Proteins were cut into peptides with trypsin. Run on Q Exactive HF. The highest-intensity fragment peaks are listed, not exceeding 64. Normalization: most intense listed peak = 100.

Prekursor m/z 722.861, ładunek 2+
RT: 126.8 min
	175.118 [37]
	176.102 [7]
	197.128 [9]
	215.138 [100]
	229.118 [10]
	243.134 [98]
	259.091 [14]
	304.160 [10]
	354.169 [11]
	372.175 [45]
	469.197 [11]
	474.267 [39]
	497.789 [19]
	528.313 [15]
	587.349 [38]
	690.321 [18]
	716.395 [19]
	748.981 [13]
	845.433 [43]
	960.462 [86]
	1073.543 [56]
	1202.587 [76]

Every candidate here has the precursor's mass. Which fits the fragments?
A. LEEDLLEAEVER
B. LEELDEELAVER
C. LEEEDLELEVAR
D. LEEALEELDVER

Option: B; peptide: LEELDEELAVER.

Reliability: near certain
What each peak is: 175.118 (y1) | 215.138 (a2) | 229.118 (internal-LD) | 243.134 (b2) | 259.091 (internal-EE) | 304.160 (y2) | 354.169 (b3-H2O) | 372.175 (b3) | 474.267 (y4) | 587.349 (y5) | 716.395 (y6) | 845.433 (y7) | 960.462 (y8) | 1073.543 (y9) | 1202.587 (y10)